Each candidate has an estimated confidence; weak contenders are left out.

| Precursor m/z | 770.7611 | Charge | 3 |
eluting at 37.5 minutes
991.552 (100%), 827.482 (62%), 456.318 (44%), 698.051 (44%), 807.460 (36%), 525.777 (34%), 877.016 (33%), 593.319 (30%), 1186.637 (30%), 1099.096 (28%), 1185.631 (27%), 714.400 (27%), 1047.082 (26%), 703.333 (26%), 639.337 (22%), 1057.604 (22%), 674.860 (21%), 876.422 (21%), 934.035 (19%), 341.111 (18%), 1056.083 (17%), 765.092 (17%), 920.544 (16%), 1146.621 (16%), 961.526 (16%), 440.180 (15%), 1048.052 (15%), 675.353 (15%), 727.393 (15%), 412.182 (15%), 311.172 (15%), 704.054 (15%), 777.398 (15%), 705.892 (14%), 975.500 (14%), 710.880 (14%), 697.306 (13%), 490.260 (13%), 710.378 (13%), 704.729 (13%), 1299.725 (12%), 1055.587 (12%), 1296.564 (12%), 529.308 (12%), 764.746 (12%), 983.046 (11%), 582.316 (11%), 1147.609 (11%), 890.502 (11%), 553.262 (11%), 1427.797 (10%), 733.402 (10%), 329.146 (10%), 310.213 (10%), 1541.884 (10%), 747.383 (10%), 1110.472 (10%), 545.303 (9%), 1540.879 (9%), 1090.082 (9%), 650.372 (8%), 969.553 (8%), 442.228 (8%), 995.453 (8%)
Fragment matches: 456.318 = y4, 807.460 = y7 +STY, 920.544 = y8 +I, 1057.604 = y9 +H, 529.308 = y9(2+), 1186.637 = y10 +E, 1299.725 = y11 +L, 650.372 = y11(2+), 1427.797 = y12 +Q, 714.400 = y12(2+), 1540.879 = y13 +L, 827.482 = y14(2+) +L, 877.016 = y15(2+) +V, 934.035 = y16(2+) +N, 991.552 = y17(2+) +N[+0.9840], 1055.587 = y18(2+) +Q, 704.054 = y18(3+), 1099.096 = y19(2+) +S, 705.892 = y12-17(2+), 983.046 = y17-17(2+), 1047.082 = y18-17(2+), 1090.082 = y19-18(2+), 311.172 = b3-18, 765.092 = precursor-17(3+), 310.213 = int(PLV), 329.146 = int(N[+0.9840]NV), 442.228 = int(N[+0.9840]NVL), 1056.083 = y18(2+)+i, 1541.884 = y13+i
Best match: LSQN[+0.9840]NVLLQLEHISTYPLVK
Confidence in the match: 0.80
Also possible: LSQNN[+0.9840]VLLQLEHISTYPLVK [0.15]
The doubt is over which residue is modified.
Source protein: carbonic anhydrase (cynT, Q1D328); Organism: Myxococcus xanthus

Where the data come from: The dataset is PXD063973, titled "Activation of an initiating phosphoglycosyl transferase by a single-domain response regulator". The material is from Myxococcus xanthus DK 1622. Sample details: strain: DK1622 background; material: cells. Protein digestion was performed with trypsin. Which instrument and fragmentation? Orbitrap Exploris 480 and HCD.